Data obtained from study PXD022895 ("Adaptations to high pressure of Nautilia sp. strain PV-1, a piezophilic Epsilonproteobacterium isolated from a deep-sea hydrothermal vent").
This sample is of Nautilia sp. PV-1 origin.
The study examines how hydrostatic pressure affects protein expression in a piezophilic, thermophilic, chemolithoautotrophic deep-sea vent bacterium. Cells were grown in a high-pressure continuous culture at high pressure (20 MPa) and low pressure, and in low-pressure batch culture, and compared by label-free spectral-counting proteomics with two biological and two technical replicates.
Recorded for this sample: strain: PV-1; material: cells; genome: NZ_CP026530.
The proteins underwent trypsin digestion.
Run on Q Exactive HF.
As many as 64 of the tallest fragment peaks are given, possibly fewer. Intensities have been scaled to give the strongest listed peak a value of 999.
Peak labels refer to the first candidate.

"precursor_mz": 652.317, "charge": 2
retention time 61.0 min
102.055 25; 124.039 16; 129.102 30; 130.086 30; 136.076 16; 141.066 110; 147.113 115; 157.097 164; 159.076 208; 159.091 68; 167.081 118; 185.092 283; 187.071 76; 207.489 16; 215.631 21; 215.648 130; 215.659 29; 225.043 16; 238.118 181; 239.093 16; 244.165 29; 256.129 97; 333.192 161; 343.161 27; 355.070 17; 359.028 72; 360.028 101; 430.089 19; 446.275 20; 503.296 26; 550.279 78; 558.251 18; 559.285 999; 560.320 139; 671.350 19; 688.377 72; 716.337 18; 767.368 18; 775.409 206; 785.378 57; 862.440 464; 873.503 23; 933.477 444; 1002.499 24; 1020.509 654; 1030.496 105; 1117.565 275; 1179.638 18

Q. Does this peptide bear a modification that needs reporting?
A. No, nothing to report.

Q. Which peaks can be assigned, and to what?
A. 102.055 immonium E | 129.102 y_1-H2O | 130.086 y_1-NH3 | 147.113 y_1 | 157.097 PS-CO internal | 159.076 a_2 | 159.091 immonium W | 167.081 PS-H2O internal | 185.092 PS internal | 187.071 b_2 | 256.129 a_3 | 333.192 y_2 | 343.161 PSAS internal | 446.275 y_3 | 503.296 y_4 | 550.279 y_11-H2O(2+) | 558.251 PSASSQ internal | 559.285 y_11(2+) | 560.320 y_5 | 671.350 y_6-NH3 | 688.377 y_6 | 775.409 y_7 | 862.440 y_8 | 933.477 y_9 | 1002.499 y_10-H2O | 1020.509 y_10 | 1117.565 y_11

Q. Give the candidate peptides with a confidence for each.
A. GEPSASSQGGLWK
Confidence in the match: 0.99

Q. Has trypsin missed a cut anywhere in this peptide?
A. None present.

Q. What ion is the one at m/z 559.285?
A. m/z 559.285 corresponds to y_11(2+), i.e. the last 11 residues (PSASSQGGLWK), charge 2+.